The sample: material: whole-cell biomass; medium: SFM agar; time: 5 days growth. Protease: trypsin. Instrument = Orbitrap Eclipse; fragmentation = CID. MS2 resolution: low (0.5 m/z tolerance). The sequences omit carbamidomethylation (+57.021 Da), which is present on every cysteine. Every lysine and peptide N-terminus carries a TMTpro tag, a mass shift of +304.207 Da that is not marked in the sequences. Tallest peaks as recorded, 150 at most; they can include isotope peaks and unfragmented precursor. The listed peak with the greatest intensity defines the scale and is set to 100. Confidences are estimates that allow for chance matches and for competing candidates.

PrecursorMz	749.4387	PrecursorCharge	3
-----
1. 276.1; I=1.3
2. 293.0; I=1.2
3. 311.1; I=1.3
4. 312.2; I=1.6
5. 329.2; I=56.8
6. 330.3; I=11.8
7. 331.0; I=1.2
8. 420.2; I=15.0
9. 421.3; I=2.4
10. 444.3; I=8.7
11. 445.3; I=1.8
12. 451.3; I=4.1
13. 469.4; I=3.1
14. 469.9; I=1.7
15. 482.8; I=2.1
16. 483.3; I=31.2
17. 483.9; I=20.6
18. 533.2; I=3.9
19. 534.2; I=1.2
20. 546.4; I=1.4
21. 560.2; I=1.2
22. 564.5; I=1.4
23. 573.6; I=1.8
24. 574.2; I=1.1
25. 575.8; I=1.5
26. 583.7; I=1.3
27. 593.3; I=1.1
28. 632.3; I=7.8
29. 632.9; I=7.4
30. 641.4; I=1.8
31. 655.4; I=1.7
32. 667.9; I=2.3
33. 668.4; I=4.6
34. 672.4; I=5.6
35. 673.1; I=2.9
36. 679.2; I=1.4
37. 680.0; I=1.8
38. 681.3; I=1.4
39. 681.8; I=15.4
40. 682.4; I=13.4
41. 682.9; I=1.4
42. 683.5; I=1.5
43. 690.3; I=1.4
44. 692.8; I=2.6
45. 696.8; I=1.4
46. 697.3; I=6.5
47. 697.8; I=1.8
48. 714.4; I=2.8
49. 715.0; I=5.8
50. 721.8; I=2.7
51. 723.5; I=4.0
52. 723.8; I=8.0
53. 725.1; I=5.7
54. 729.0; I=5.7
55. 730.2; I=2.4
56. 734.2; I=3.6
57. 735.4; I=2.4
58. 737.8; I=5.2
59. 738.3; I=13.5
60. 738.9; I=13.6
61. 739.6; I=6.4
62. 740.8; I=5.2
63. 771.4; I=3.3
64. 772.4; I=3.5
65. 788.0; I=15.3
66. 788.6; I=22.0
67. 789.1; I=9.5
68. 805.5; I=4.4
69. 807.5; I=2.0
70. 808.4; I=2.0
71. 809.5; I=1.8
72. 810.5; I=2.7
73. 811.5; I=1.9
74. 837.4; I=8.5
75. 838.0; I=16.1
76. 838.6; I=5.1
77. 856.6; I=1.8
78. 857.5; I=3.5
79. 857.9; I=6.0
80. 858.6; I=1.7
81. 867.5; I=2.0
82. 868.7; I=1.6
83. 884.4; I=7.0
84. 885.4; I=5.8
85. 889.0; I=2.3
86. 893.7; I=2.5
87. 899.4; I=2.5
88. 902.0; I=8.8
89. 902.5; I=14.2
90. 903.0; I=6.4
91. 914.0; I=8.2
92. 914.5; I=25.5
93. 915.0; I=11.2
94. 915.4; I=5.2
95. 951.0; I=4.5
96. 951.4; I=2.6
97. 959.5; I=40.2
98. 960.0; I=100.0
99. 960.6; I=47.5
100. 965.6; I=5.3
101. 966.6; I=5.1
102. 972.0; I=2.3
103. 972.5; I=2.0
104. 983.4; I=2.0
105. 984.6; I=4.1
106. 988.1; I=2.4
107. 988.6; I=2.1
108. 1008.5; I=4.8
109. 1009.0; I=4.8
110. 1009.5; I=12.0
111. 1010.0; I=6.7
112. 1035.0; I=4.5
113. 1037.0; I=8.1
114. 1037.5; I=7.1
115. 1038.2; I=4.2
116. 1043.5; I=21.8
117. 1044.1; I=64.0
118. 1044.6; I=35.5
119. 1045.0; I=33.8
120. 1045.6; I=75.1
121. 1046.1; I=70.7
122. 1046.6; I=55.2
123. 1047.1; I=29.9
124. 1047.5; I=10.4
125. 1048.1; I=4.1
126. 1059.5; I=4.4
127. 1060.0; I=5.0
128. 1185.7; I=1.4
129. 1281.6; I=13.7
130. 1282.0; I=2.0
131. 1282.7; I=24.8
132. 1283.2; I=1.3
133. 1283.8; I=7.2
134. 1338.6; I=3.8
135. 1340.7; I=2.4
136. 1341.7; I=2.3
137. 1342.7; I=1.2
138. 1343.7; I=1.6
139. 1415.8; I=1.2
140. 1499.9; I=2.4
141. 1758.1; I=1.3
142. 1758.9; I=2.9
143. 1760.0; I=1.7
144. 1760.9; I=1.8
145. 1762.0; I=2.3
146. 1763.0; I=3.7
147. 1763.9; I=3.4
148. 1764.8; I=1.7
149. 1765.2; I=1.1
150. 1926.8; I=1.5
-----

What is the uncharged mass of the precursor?
Result 2245.294 Da; calc: (m/z − 1.00728) × 3.

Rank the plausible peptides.
- DLKPSNVLVVEDGPR (99%)

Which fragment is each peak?
y(3): 329.2
b(1): 420.2
b(1) M+1: 421.3
y(4): 444.3
y(4) M+1: 445.3
b(3)++: 483.3
b(2): 533.2
b(2) M+1: 534.2
y(6): 672.4
b(7)++: 681.8
b(8)++: 738.9
y(7): 771.4
b(9)++: 788.0
b(10)++: 837.4
y(13)++: 857.5
y(8): 884.4
b(11)++: 902.5
y(14)++: 914.5
b(12)++: 960.0
b(3): 965.6
b(13)++: 988.1
b(14)++: 1037.0
b(4)-H2O: 1044.6
b(4)-NH3: 1045.6
y(12): 1281.6

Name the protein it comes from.
PQQ-binding-like beta-propeller repeat protein (J4032_33715, A0ABY3WSZ0), residues 137 to 151; the same sequence is also encoded elsewhere (other genes: 1).

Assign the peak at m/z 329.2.
Peak at m/z 329.2, assigned y(3): the last 3 residues (GPR), charge 1+.